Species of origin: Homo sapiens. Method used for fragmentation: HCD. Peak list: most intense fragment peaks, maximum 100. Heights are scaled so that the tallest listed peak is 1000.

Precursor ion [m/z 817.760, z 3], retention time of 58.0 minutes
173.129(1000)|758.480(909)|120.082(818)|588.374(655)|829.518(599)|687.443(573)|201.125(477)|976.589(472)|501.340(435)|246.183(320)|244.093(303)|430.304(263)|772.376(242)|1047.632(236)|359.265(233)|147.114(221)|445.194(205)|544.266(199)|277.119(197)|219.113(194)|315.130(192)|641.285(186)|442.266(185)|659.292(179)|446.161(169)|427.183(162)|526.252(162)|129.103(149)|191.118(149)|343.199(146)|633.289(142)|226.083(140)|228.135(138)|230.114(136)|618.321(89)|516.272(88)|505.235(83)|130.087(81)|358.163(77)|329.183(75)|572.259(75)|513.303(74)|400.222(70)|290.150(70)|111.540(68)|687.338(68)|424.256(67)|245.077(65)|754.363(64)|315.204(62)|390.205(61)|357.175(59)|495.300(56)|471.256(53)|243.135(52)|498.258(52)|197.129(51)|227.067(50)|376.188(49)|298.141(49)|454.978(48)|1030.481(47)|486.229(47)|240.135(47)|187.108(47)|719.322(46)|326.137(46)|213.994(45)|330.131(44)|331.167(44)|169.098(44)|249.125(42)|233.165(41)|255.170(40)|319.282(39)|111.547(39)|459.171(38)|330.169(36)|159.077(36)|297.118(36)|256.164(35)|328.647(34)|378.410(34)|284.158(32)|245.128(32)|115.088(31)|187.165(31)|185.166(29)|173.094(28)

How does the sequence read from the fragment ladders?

Since the precursor at m/z 817.760 has charge 3+, its neutral mass is 2450.258 Da.

With water plus a proton (19.018) as the starting point, the y ladder from the C-terminus reads:
y1 147.114: +128.096 = K
y2 246.183: +99.069 = V
y3 359.265: +113.082 = L/I
y4 430.304: +71.039 = A
y5 501.340: +71.036 = A
y6 588.374: +87.034 = S
y7 687.443: +99.069 = V
y8 758.480: +71.037 = A
y9 829.518: +71.038 = A
y10 976.589: +147.071 = F
y11 1047.632: +71.043 = A
Gap between the last y ion and the whole peptide (MH+): 1403.63 = an unassigned stretch

b series, N-terminal end first, starting from the mass of a proton (1.007):
b2 201.125: +200.118 = maybe L/I + S, or T + V; order not shown
b3 330.169: +129.044 = E
b4 445.194: +115.025 = D
b5 544.266: +99.072 = V
b6 659.292: +115.026 = D
b7 772.376: +113.084 = L/I

From b 772.376, y 1047.632 and the neutral mass: 632.26 = an unassigned stretch

Together the steps give [200.118 Da]EDVDL[632.26 Da]AFAAVSAALVK, with each open stretch written as its mass. I and L are not distinguished.

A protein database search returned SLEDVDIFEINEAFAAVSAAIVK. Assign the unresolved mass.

The gap of 200.118 is SL, calculated 200.116.
The gap of 632.26 is FEINE, calculated 632.281.
Its calculated mass is 2450.258 Da, and the precursor gives 2450.258.

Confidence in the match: secure
Marked peaks: 173.129: a2+; 758.480: y8+; 120.082: imm(F); 588.374: y6+; 829.518: y9+; 687.443: y7+; 201.125: b2+; 976.589: y10+; 501.340: y5+; 246.183: y2+; 244.093: internal-NE; 430.304: y4+; 772.376: b7+; 1047.632: y11+; 359.265: y3+; 147.114: y1+; 445.194: b4+; 544.266: b5+; 277.119: internal-FE; 219.113: internal-AF; 315.130: internal-NEA; 641.285: b6-H2O+; 659.292: b6+; 427.183: b4-H2O+; 526.252: b5-H2O+; 129.103: y1-H2O+; 191.118: internal-AF-CO; 343.199: internal-SAAI; 226.083: internal-NE-H2O; 228.135: internal-IN; 230.114: internal-SAA; 516.272: a5+; 505.235: internal-DIFE; 130.087: y1-NH3+; 358.163: internal-LED; 329.183: internal-AAVS; 290.150: internal-AFA; 245.077: internal-ED; 754.363: b7-H2O+; 390.205: internal-IFE; 243.135: internal-LE; 227.067: internal-ED-H2O; 376.188: internal-DIF; 1030.481: b9-H2O+; 187.108: internal-VS; 330.131: internal-DVD; 169.098: internal-VS-H2O; 249.125: internal-FE-CO; 330.169: b3+; 159.077: internal-SA; 297.118: internal-NEA-H2O; 256.164: internal-AAI